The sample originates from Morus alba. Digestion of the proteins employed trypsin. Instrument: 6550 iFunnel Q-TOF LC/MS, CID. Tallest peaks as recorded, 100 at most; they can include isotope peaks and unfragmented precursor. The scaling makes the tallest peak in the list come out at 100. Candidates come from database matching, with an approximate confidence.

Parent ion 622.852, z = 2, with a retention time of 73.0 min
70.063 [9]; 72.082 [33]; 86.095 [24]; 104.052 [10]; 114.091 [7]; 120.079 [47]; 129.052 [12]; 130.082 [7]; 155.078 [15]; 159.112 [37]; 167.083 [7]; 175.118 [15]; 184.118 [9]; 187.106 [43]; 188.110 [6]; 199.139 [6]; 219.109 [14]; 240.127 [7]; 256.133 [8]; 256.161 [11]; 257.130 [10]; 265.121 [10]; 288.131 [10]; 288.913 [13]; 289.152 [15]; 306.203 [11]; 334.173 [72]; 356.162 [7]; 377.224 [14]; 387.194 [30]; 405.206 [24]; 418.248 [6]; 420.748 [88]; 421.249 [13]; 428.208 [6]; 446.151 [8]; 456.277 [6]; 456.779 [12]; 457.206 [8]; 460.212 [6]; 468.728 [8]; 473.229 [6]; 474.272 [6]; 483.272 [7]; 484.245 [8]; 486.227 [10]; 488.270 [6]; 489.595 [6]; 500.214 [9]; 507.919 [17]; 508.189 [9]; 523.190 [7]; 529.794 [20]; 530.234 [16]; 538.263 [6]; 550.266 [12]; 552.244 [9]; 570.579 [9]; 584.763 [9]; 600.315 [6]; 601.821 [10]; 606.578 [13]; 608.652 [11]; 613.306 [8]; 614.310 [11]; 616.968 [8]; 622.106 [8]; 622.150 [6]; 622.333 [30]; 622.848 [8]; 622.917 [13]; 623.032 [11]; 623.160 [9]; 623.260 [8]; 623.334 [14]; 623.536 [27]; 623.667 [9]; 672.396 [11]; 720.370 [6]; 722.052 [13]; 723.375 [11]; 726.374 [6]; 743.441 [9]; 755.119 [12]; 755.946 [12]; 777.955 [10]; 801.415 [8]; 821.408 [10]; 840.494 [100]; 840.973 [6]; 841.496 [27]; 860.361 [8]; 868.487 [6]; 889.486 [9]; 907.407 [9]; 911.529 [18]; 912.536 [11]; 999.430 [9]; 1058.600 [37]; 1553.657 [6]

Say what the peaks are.
175.118 = y1+, 672.396 = y6+, 743.441 = y7+, 840.494 = y8+, 420.748 = y8++, 911.529 = y9+, 456.277 = y9++, 1058.600 = y10+, 529.794 = y10++, 187.106 = b2+, 334.173 = b3+, 405.206 = b4+, 387.194 = b4-H2O+, 484.245 = b5-H2O+, 159.112 = a2+, 622.848 = prec++, 219.109 = FA internal, 70.063 = Imm-P, 72.082 = Imm-V, 86.095 = Imm-L/I, 120.079 = Imm-F, 188.110 = b2+ M+1, 421.249 = y8++ M+1, 841.496 = y8+ M+1, 912.536 = y9+ M+1

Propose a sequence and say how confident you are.
SVFAPALAEALR, very strong

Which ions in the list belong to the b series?
b2, b3 and b4.

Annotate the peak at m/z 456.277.
m/z 456.277 is identified as y9++, representing the last 9 residues (APALAEALR), charge 2+.

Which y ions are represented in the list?
y1, y6, y7, y8, y9 and y10.